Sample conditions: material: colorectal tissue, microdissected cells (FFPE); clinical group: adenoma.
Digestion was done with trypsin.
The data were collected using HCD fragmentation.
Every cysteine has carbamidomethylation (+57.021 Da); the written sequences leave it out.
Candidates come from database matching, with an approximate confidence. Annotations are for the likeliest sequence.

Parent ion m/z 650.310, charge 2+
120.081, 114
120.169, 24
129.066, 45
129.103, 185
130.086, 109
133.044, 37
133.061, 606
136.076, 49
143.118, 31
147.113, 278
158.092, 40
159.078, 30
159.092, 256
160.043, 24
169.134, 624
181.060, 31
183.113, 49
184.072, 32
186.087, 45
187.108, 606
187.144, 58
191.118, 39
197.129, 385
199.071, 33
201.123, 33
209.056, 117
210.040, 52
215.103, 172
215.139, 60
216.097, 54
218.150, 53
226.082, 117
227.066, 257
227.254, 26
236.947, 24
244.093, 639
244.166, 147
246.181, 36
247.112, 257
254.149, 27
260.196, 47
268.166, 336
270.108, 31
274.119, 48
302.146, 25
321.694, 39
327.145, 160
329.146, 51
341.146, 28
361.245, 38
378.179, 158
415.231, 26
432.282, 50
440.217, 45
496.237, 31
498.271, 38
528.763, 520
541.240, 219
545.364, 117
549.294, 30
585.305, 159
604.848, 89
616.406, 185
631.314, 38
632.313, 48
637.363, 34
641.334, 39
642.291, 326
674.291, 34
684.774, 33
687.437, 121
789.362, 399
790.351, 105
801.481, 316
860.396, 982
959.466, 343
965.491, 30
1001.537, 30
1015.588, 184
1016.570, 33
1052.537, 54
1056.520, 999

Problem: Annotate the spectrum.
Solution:
  147.113 y1
  218.150 y2
  378.179 y3
  541.240 y4
  642.291 y5
  789.362 y6
  860.396 y7
  959.466 y8
  1056.520 y9
  528.763 y9(2+)
  244.093 b2
  341.146 b3
  440.217 b4
  129.103 y1-H2O
  130.086 y1-NH3
  201.123 y2-NH3
  226.082 b2-H2O
  227.066 b2-NH3
  216.097 a2
  169.134 internal PV-CO
  197.129 internal PV
  268.166 internal PVA
  415.231 internal PVAF
  120.081 imm(F)
  133.044 imm(C(cam))
  136.076 imm(Y)

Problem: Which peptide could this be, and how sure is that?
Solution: DQPVAFTYCAK
Certainty: 99%

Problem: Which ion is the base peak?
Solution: What appears at m/z 1056.520 is y9, namely the last 9 residues (PVAFTYCAK), charge 1+.

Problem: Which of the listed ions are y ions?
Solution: y1, y2, y3, y4, y5, y6, y7, y8 and y9.